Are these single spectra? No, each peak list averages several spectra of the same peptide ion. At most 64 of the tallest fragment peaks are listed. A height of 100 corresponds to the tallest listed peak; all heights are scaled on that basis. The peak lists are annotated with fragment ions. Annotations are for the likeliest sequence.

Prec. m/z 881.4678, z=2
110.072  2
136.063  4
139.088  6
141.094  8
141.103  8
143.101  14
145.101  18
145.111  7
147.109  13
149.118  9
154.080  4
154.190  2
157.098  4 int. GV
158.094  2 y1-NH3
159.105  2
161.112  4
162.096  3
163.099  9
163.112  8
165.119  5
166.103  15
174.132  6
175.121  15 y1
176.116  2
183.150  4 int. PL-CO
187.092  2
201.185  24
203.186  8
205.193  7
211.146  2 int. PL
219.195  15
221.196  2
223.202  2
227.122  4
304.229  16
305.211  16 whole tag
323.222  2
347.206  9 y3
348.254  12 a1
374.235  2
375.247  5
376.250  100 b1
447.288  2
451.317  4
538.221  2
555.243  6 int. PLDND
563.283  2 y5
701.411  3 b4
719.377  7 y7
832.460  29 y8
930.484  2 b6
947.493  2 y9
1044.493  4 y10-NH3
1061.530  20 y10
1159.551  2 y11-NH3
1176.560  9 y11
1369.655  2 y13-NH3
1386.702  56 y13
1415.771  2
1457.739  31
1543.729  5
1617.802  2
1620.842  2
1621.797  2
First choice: [iTRAQ8plex]-APLDNDIGVSEATR - secure, 99%
Formula: C67[13C]7H124N21[15N]O27
Calculated monoisotopic mass: 1760.9211 Da
Share of listed intensity explained: 52%
Organism: Escherichia coli

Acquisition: Sample: Escherichia coli. Fragmentation used: HCD.